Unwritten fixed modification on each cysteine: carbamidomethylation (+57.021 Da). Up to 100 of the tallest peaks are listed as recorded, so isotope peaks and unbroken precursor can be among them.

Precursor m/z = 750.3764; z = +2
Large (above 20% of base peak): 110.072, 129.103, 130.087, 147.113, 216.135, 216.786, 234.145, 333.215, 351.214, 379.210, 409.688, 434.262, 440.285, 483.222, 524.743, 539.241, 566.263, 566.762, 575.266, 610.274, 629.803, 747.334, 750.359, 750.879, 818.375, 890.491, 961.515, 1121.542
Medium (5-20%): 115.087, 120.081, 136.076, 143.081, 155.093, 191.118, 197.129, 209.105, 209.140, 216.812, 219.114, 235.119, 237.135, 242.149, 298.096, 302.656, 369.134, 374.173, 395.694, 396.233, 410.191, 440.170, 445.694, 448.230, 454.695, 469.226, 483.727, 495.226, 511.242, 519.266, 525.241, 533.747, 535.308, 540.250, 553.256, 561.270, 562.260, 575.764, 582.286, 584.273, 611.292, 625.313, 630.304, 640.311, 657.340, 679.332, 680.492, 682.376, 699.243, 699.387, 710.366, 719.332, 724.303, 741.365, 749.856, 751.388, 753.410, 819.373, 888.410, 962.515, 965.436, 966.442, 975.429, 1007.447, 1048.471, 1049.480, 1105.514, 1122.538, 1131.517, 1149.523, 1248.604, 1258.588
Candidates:
* AAVHCAHAFTTVSK | high, 99%
Monoisotopic mass: 1498.7351 Da
Backbone bonds with an ion: 12 of 13
Protein: Glycogen [starch] synthase (EmuJ_001029800, A0A068YCT3)
Protein positions: 260-273
Stretches of unproven order: none
Fragment assignments: 110.07 [immonium H] | 234.15 [y2] | 629.80 [y11++] | 129.10 [y1-H2O] | 575.27 [b11-H2O++] | 1121.54 [y10] | 147.11 [y1] | 379.21 [b4] | 961.52 [y9] | 483.22 [b9++] | 818.38 [b8] | 524.74 [b10-H2O++] | 890.49 [y8] | 747.33 [b7] | 333.22 [y3] | 351.21 [a4] | 409.69 [b8++] | 539.24 [b5] | 610.27 [b6] | 216.14 [y2-H2O] | 130.09 [y1-NH3] | 434.26 [y4] | 1258.59 [y11] | 965.44 [b9] | 143.08 [b2] | 120.08 [immonium F] | 298.10 [HC internal] | 753.41 [y7] | 533.75 [b10++] | 237.14 [VH internal] | 1122.54 [y10 iso1] | 682.38 [y6] | 535.31 [y5] | 630.30 [y11++ iso1] | 1149.52 [b11-H2O] | 374.17 [b7++] | 561.27 [y10++] | 966.44 [b9 iso1] | 584.27 [b11++] | 525.24 [b10-H2O++ iso1] | 575.76 [b11-H2O++ iso1] | 741.37 [precursor-H2O++] | 1048.47 [b10-H2O] | 191.12 [AF-CO internal] | 679.33 [y12++] | 819.37 [b8 iso1] | 511.24 [a5] | 962.52 [y9 iso1] | 483.73 [b9++ iso1] | 369.13 [HCA internal] | 440.17 [CAHA internal] | 410.19 [b8++ iso1] | 219.11 [AF internal] | 209.14 [VH-CO internal] | 209.11 [AH internal] | 1248.60 [b12-H2O] | 115.09 [a2] | 242.15 [b3] | 1049.48 [b10-H2O iso1]

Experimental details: Organism(s): Echinococcus multilocularis. The sample: material: metacestode vesicle tissue; method: nanoLC C18, Q Exactive, data-dependent label-free. Digest: trypsin. The spectra were recorded with HCD fragmentation.